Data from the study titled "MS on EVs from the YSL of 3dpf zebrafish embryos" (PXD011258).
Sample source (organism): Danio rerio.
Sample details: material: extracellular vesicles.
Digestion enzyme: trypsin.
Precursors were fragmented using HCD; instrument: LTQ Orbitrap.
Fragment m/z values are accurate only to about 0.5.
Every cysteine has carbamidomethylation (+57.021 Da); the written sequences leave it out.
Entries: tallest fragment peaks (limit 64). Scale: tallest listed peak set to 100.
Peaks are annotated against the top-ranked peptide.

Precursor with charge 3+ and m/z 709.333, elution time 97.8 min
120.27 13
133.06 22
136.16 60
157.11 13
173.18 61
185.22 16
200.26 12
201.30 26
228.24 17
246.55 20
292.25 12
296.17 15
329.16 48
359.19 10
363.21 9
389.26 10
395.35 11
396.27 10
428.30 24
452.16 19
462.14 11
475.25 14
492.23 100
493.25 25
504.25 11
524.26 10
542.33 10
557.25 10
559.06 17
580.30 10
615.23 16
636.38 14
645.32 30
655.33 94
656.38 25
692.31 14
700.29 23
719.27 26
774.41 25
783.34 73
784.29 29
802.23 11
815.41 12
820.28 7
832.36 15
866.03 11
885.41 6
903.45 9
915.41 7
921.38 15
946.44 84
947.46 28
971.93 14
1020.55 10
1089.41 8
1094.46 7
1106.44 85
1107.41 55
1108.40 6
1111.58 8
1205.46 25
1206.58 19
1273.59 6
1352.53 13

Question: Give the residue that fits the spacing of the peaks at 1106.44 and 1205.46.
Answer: Spacing 99.02 -> valine (V), residue mass 99.07.

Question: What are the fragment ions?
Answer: 136.16: immonium Y, 157.11: y1-H2O, 173.18: a2, 329.16: b3, 428.30: b4, 452.16: b9-H2O++, 475.25: y4-NH3, 492.23: y4, 493.25: y4 13C, 542.33: b5-NH3, 655.33: y5, 656.38: y5 13C, 774.41: b8, 783.34: y6, 903.45: b9-H2O, 921.38: b9, 946.44: y7, 947.46: y7 13C, 1089.41: y8-NH3, 1106.44: y8, 1107.41: y8 13C, 1205.46: y9, 1206.58: y9 13C, 1352.53: y10

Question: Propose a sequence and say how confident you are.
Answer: SIQVMSGAFVCYQYPGYR 99%

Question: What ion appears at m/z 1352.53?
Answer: At m/z 1352.53: y10, corresponding to the last 10 residues (FVCYQYPGYR), charge 1+.

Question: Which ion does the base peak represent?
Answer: m/z 492.23 = y4; the last 4 residues (PGYR), charge 1+.